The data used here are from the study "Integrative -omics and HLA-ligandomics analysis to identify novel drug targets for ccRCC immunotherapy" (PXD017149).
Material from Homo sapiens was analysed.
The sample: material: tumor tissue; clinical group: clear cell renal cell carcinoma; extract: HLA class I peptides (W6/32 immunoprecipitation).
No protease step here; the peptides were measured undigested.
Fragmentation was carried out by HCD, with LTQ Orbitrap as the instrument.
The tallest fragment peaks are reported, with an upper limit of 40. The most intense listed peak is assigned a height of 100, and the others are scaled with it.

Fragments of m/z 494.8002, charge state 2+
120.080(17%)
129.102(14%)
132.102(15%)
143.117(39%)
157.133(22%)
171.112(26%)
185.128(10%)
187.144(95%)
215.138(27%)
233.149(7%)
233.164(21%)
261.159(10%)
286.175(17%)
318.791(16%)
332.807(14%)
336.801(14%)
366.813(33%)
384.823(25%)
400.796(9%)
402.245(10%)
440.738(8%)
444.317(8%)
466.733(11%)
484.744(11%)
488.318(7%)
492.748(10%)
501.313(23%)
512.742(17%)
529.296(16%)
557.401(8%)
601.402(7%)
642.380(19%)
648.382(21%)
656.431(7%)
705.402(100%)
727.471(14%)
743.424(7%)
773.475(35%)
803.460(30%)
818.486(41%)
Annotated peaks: y3 402.245; y4 501.313; y5 648.382; y6 705.402; y7 818.486; b2 171.112; a2 143.117; imm(F) 120.080
Best hit: GLLGFVRQV 99%
Modifications: none; Explained intensity: 33%; Backbone bonds with an ion: 5 of 8; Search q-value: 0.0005; Precursor neutral mass: 987.586 Da; Stretches of unproven order: G1-L2, R7-V9